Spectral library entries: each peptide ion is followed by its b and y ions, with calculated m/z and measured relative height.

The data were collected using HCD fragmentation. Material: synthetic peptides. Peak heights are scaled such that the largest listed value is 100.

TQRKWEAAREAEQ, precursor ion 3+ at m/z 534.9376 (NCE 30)
{147.076, 50} y1, {230.114, 2} b2, {257.658, 2} b4++, {350.698, 9} b5++, {386.215, 3} b3
{415.219, 11} b6++, {450.738, 4} b7++, {486.257, 25} b8++, {514.310, 7} b4, {564.307, 2} b9++
{628.828, 4} b10++, {632.300, 3} y5, {664.347, 15} b11++, {687.350, 7} y11++, {700.389, 2} b5
{703.337, 9} y6, {728.868, 100} b12++, {751.379, 3} y12++, {774.374, 17} y7, {829.432, 1} b6
{903.417, 8} y8

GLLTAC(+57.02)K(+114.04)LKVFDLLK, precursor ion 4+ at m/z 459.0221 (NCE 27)
{147.113, 9} y1, {171.113, 21} b2, {187.144, 19} y3++, {260.197, 5} y2, {284.197, 3} b3
{373.281, 8} y3, {385.245, 2} b4, {431.773, 3} y7++, {459.936, 2} y10+++, {483.615, 6} y11+++
{488.308, 7} y4, {517.297, 25} y12+++, {554.992, 33} y13+++, {609.384, 9} y9++, {635.376, 8} y5
{689.400, 38} y10++, {724.918, 100} y11++, {734.445, 9} y6, {775.442, 72} y12++, {787.442, 1} b13++
{862.540, 3} y7, {975.624, 2} y8

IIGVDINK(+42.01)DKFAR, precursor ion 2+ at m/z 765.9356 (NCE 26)
{175.119, 8} y1, {227.175, 18} b2, {246.156, 3} y2, {284.197, 16} b3, {383.265, 6} b4
{393.224, 7} y3, {498.292, 12} b5, {517.293, 7} y8++, {521.319, 13} y4, {574.807, 8} y9++
{624.341, 11} y10++, {636.346, 7} y5, {652.852, 100} y11++, {709.394, 39} y12++, {806.452, 3} y6
{920.495, 19} y7, {1010.552, 3} b9, {1033.579, 20} y8, {1148.606, 44} y9, {1247.674, 3} y10
{1304.696, 51} y11

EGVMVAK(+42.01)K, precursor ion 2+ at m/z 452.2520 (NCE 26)
{147.113, 10} y1, {187.071, 23} b2, {286.140, 15} b3, {309.686, 13} y5++, {317.218, 21} y2
{359.220, 2} y6++, {388.255, 100} y3, {417.180, 3} b4, {487.324, 86} y4, {618.364, 83} y5
{717.433, 8} y6, {774.454, 7} y7

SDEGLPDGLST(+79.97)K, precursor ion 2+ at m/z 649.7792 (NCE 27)
{147.113, 4} y1, {203.066, 17} b2, {332.109, 7} b3, {389.130, 20} b4, {399.176, 5} y7++
{415.159, 3} y3, {502.214, 17} b5, {585.264, 7} y5, {797.344, 100} y7, {910.428, 4} y8
{967.450, 15} y9, {1096.492, 3} y10

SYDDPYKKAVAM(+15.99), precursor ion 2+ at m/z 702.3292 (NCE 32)
{166.053, 90} y1, {237.090, 100} y2, {251.103, 83} b2, {336.159, 8} y3, {366.130, 45} b3
{407.196, 4} y4, {413.728, 5} y7++, {462.255, 92} y8++, {481.157, 39} b4, {499.235, 2} b8++
{519.768, 32} y9++, {534.753, 13} b9++, {535.291, 27} y5, {577.282, 30} y10++, {578.209, 9} b5
{584.288, 13} b10++, {619.806, 10} b11++, {658.813, 14} y11++, {663.386, 27} y6, {741.273, 10} b6
{826.449, 22} y7, {869.368, 6} b7, {923.502, 85} y8, {997.463, 13} b8, {1038.529, 11} y9
{1068.500, 27} b9, {1153.556, 24} y10, {1167.568, 34} b10, {1238.605, 15} b11